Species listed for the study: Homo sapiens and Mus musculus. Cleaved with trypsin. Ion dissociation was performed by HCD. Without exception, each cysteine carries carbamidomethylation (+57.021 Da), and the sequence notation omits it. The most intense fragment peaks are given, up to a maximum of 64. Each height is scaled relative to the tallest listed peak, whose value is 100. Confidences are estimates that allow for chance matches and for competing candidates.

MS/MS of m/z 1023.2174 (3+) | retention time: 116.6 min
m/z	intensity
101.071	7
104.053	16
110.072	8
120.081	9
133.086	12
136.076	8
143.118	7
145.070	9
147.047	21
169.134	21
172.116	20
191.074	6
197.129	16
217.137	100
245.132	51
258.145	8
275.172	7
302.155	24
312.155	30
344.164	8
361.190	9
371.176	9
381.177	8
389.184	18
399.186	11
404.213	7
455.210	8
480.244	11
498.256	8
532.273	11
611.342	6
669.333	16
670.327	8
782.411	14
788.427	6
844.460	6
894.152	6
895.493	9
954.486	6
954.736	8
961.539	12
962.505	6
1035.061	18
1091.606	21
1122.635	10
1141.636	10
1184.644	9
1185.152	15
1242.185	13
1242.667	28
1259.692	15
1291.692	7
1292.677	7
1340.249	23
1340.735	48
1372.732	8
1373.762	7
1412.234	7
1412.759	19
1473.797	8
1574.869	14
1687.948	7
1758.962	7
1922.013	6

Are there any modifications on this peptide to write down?
Modifications to report: none.

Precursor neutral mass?
The neutral mass is 3066.630 Da, from (m/z − 1.00728) × 3.

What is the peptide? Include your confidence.
- MLGSPVDSVLFYAITTLHNLLLHQEGAK 99%

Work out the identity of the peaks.
imm. Q 101.071, imm. M 104.053, imm. H 110.072, imm. F 120.081, imm. Y 136.076, PV-CO internal 169.134, PV internal 197.129, a2 217.137, b2 245.132, y3-NH3 258.145, y3 275.172, b3 302.155, PVD internal 312.155, a4 361.190, b4-H2O 371.176, b4 389.184, SPVD internal 399.186, y4 404.213, PVDSV internal 498.256, y5 532.273, PVDSVL internal 611.342, y6 669.333, y7 782.411, y8 895.493, y17++ 961.539, y18++ 1035.061, y19++ 1091.606, y10 1122.635, y21++ 1184.644, y21++ isotope 1185.152, y22++ 1242.185, y11-NH3 1242.667, y11 1259.692, y23++ 1291.692, y24++ 1340.249, y26++ 1412.234, y13 1473.797, y14 1574.869, y15 1687.948, y16 1758.962, y17 1922.013

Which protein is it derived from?
Catenin beta-1 (CTNNB1, P35222, Homo sapiens), residues 243 to 270; number of other genes with the same peptide: 1.

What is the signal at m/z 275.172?
That peak, m/z 275.172, is y3: the last 3 residues (GAK), charge 1+.